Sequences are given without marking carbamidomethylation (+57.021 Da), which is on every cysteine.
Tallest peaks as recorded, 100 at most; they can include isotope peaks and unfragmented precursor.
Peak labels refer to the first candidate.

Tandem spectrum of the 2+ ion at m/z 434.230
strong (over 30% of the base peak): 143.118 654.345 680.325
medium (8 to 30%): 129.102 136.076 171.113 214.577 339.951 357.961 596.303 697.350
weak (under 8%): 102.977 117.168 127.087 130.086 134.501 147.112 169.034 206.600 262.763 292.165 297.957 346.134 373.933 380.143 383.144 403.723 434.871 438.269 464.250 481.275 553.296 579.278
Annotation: 143.118 a2; 680.325 y5-NH3; 697.350 y5; 129.102 y1-H2O; 596.303 y4; 171.113 b2; 136.076 imm(Y); 481.275 y3; 464.250 y3-NH3; 147.112 y1; 130.086 y1-NH3; 579.278 y4-NH3; 380.143 internal-TDY
Possible sequences:
1. GITDYK[+43.0058]K, probable, 90%
Modifications: carbamylation on K6; Formula: C38H62N10O13; Calculated mass: 866.4498 Da; Bonds covered: 4 of 6; Source protein: Voltage-dependent calcium channel subunit alpha-2/delta-1 (Cacna2d1, O08532); Protein positions: 329-335

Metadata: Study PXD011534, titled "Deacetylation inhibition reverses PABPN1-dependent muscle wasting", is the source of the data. Taxon: Mus musculus. Recorded for this sample: genotype: PABPN1 knockdown (shRNA); extract: acetyl-lysine peptide enrichment. Proteolytic enzyme: trypsin. The measurements were made on Q Exactive.